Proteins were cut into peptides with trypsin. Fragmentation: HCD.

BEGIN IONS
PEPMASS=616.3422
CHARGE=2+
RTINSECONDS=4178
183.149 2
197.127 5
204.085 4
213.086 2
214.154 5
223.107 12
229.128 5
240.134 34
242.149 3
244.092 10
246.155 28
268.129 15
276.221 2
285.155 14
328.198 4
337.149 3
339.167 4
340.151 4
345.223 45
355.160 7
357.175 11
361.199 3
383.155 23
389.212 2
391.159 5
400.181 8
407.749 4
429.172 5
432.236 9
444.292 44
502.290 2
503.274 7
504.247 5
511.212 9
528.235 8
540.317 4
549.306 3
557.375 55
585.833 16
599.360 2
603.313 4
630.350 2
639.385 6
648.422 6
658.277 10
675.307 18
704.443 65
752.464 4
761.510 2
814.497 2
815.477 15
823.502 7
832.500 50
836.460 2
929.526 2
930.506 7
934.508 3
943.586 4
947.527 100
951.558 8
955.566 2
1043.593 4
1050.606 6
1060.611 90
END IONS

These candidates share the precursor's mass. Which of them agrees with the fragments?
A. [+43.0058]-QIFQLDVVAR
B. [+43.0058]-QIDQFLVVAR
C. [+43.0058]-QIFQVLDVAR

Select B ([+43.0058]-QIDQFLVVAR). b and y ions matched to peaks: 6 for A, 12 for B and 5 for C.

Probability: 99%
Matched peaks: 246.155 y2 | 345.223 y3 | 444.292 y4 | 557.375 y5 | 704.443 y6 | 832.500 y7 | 947.527 y8 | 1060.611 y9 | 285.155 b2 | 400.181 b3 | 528.235 b4 | 675.307 b5 | 229.128 y2-NH3 | 328.198 y3-NH3 | 815.477 y7-NH3 | 929.526 y8-H2O | 930.506 y8-NH3 | 1043.593 y9-NH3 | 268.129 b2-NH3 | 383.155 b3-NH3 | 511.212 b4-NH3 | 658.277 b5-NH3 | 244.092 int DQ | 357.175 int IDQ | 391.159 int DQF | 504.247 int IDQF